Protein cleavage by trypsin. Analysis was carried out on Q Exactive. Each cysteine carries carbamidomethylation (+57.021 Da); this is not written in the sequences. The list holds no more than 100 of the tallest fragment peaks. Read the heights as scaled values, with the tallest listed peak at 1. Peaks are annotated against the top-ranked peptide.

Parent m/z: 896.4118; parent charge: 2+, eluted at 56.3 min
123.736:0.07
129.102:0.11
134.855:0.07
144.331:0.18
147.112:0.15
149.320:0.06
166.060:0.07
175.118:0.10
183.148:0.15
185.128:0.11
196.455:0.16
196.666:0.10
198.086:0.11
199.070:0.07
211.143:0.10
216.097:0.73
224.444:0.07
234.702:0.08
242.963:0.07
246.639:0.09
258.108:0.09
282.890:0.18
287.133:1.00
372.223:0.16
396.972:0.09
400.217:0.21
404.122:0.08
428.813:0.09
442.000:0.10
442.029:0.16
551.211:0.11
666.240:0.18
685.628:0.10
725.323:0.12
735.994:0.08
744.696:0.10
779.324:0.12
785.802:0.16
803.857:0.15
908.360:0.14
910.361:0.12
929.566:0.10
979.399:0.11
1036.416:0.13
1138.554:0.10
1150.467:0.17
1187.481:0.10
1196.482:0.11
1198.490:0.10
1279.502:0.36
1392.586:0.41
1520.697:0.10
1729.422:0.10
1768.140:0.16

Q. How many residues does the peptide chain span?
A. Residue count: 16.

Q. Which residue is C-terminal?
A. K, that is, lysine.

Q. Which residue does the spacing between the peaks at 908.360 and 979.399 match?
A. Peak-to-peak difference 71.039; matches alanine (A), residue mass 71.037.

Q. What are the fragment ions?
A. {"147.11": "y1", "551.21": "y4", "666.24": "y5", "779.32": "y6", "908.36": "y7", "979.40": "y8", "1036.42": "y9", "1150.47": "y10", "1279.50": "y11", "1392.59": "y12", "216.10": "b2", "287.13": "b3", "400.22": "b4", "129.10": "y1-H2O", "198.09": "b2-H2O", "199.07": "b2-NH3", "372.22": "a4", "185.13": "int(AI)", "258.11": "int(GAE)"}

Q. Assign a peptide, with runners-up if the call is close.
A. SQAIIENGAEIDCEDK, probability 90%

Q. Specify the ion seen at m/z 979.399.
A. m/z 979.399 is y8: the last 8 residues (AEIDCEDK), charge 1+.

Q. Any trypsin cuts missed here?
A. Missed sites: 0.

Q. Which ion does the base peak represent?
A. Ion b3 is the peak at m/z 287.133: the first 3 residues (SQA), charge 1+.